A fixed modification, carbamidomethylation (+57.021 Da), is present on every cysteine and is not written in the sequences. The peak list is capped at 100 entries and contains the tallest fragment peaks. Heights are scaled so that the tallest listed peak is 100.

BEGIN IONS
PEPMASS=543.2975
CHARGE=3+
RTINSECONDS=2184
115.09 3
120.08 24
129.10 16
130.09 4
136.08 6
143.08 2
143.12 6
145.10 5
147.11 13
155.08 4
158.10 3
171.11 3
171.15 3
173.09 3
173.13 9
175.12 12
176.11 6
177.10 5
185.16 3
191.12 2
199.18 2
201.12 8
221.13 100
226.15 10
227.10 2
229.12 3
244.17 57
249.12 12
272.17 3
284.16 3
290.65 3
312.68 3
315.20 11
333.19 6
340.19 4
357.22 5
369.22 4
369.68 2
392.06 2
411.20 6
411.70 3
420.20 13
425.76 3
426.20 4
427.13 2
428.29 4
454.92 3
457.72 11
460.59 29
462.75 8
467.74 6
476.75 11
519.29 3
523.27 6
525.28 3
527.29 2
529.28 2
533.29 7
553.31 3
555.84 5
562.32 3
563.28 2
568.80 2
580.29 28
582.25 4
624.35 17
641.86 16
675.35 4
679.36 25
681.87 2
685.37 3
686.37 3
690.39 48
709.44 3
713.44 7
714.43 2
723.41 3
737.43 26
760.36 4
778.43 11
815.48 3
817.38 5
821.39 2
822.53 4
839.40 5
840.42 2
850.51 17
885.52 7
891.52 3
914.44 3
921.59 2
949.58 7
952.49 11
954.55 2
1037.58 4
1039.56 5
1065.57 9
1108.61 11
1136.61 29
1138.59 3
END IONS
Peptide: TFPGDRPTNTLLAPK (near certain)
Modifications: none
Formula: C73H118N20O22
Backbone bonds with an ion: 7 of 14
Organism: Frankia alni
Interpreted peaks: 120.08 imm. F, 129.10 y1-H2O, 130.09 y1-NH3, 147.11 y1, 221.13 a2, 226.15 y2-H2O, 244.17 y2, 249.12 b2, 315.20 y3, 428.29 y4, 460.59 y13^3, 555.84 y10^2, 641.86 y12^2, 681.87 y13-NH3^2, 690.39 y13^2
Another precursor seems to contribute: RVPEAALLVVGGGPHR (3+, m/z 543.32): 175.12 y1, 523.27 y5, 553.31 b5, 580.29 y6, 624.35 b6, 679.36 y7, 737.43 b7, 778.43 y8, 850.51 b8, 891.52 y9, 949.58 b9

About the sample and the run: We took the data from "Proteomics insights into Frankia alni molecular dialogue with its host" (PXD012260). Taxon: Frankia alni ACN14a. The sample: strain: ACN14a. The peptides come from proteins digested with trypsin. Acquired on Q Exactive.